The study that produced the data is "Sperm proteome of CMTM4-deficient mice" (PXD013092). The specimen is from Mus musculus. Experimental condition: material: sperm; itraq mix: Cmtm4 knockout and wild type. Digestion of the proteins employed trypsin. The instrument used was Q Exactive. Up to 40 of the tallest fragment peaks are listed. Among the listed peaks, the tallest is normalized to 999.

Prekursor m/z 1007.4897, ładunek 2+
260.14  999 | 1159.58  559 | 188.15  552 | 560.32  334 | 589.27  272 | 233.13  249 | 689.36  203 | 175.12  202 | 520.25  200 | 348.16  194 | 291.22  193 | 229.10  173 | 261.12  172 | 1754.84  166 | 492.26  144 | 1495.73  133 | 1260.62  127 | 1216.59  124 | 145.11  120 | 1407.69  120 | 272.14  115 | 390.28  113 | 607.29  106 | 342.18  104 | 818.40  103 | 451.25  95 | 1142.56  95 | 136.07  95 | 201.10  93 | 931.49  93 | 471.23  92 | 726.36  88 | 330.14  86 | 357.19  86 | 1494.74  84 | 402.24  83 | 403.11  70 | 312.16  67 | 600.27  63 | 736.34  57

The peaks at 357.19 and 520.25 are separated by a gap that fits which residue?
Observed difference: 163.06. Matching residue: tyrosine (Y). Residue mass: 163.06.

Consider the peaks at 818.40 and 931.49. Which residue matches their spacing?
The match is leucine or isoleucine (L/I): gap 113.09, residue mass 113.08.

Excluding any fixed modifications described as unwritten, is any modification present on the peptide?
Reportable modification: yes; an iTRAQ 4-plex tag on the N-terminus.

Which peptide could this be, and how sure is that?
[iTRAQ4plex]-DPYSFTPMLEEGTLNR
Probability correct: 0.99
Runners-up: n/a

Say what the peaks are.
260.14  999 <b1> | 1159.58  559 <y10> | 188.15  552 <none> | 560.32  334 <y5> | 589.27  272 <b4-H2O> | 233.13  249 <int PY-CO> | 689.36  203 <y6> | 175.12  202 <y1> | 520.25  200 <b3> | 348.16  194 <int PYS> | 291.22  193 <none> | 229.10  173 <int PM> | 261.12  172 <int PY> | 1754.84  166 <y15> | 492.26  144 <a3> | 1495.73  133 <y13 iso1> | 1260.62  127 <y11> | 1216.59  124 <none> | 145.11  120 <tag ion> | 1407.69  120 <y12> | 272.14  115 <y2-NH3> | 390.28  113 <none> | 607.29  106 <b4> | 342.18  104 <int PML> | 818.40  103 <y7> | 451.25  95 <none> | 1142.56  95 <y10-NH3> | 136.07  95 <immonium Y> | 201.10  93 <int PM-CO> | 931.49  93 <y8> | 471.23  92 <int PMLE> | 726.36  88 <none> | 330.14  86 <int PYS-H2O> | 357.19  86 <b2> | 1494.74  84 <y13> | 402.24  83 <y3> | 403.11  70 <none> | 312.16  67 <none> | 600.27  63 <int PMLEE> | 736.34  57 <b5-H2O>